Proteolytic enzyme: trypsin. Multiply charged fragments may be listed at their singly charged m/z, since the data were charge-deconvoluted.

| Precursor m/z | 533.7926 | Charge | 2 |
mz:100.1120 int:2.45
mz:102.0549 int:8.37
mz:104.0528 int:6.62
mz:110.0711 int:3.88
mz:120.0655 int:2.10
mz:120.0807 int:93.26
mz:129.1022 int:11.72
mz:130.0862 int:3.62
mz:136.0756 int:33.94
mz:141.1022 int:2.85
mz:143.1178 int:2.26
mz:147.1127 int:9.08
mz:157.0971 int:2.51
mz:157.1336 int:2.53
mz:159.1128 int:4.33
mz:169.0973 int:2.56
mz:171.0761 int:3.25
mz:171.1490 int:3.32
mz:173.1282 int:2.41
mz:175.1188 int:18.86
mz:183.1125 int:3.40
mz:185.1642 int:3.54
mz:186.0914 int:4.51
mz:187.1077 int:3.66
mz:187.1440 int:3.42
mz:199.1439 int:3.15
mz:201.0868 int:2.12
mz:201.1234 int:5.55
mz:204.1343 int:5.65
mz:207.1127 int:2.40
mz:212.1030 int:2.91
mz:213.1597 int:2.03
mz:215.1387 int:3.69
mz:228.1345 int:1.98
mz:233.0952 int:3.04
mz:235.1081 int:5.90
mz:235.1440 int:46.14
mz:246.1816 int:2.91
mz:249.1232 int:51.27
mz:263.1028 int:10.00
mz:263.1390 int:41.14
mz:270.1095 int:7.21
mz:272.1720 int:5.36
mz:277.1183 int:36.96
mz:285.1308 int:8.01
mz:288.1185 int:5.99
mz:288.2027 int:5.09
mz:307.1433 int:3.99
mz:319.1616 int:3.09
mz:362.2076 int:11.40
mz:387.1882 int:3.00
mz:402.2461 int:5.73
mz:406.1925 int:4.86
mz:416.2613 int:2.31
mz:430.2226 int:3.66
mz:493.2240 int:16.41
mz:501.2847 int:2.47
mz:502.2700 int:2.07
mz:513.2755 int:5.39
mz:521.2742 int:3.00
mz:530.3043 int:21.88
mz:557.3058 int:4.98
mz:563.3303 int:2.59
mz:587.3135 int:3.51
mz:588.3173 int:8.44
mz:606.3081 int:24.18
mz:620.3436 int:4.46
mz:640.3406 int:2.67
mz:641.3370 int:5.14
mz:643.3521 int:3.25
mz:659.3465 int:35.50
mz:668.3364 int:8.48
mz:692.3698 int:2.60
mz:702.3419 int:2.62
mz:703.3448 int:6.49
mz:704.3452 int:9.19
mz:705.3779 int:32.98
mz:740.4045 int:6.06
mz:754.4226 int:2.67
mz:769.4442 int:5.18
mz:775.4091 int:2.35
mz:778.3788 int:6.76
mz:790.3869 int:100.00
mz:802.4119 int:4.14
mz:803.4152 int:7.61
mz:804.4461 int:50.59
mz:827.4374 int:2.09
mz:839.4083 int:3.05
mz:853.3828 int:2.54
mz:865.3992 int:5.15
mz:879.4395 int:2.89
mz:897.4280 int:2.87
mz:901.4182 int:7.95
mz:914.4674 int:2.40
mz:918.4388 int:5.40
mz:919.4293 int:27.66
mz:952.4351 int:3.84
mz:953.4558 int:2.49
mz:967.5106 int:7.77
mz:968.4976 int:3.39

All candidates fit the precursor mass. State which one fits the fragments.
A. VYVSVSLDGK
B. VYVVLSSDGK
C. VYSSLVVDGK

Pick B, VYVVLSSDGK. b and y ions matched to peaks: 8 for A, 11 for B and 6 for C.

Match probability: 99%
What each peak is:
ion	m/z
y1 +K	147.1127
y2 +G	204.1343
y3 +D	319.1616
y4 +S	406.1925
y5 +S	493.2240
y6 +L	606.3081
y7 +V	705.3779
y8 +V	804.4461
y9 +Y	967.5106
b2 +VY	263.1390
b3 +V	362.2076
y1-H2O	129.1022
y1-NH3	130.0862
y2-NH3	187.1077
a2	235.1440
imm. Y	136.0756